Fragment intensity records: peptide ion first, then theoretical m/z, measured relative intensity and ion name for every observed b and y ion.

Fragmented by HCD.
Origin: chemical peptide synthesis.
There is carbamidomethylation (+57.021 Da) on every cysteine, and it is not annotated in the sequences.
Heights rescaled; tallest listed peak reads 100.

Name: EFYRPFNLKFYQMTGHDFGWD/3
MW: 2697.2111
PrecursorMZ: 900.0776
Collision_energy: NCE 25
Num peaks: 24
134.0448 9 y1+
277.1183 32 b2+
320.1241 66 y2+
377.1456 31 y3+
524.2140 26 y4+
534.2691 16 b8++
596.2827 42 b4+
671.8508 95 b10++
753.3824 39 b11++
833.3213 48 y7+
840.4039 36 b6+
882.9319 36 b13++
934.3690 67 y8+
954.4468 51 b7+
1030.4960 25 b16++
1051.9751 16 y17++
1065.4094 56 y9+
1067.5309 100 b8+
1088.0095 28 b17++
1161.5437 17 b18++
1190.0544 63 b19++
1211.5574 18 y19++
1356.5314 47 y11+
1503.5997 29 y12+

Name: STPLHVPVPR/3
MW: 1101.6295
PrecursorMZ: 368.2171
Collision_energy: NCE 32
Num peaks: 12
175.1190 16 y1+
189.0870 9 b2+
234.6501 4 y4++
272.1717 22 y2+
352.7137 6 y6++
371.2401 4 y3+
409.2558 1 y7++
457.7822 2 y8++
468.2929 100 y4+
567.3613 25 y5+
704.4202 14 y6+
817.5043 3 y7+

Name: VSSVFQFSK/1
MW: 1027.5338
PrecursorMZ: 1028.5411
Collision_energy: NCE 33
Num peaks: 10
147.1128 22 y1+
187.1077 32 b2+
234.1448 43 y2+
274.1397 51 b3+
373.2082 32 b4+
381.2133 100 y3+
509.2718 67 y4+
520.2766 32 b5+
648.3351 28 b6+
656.3402 90 y5+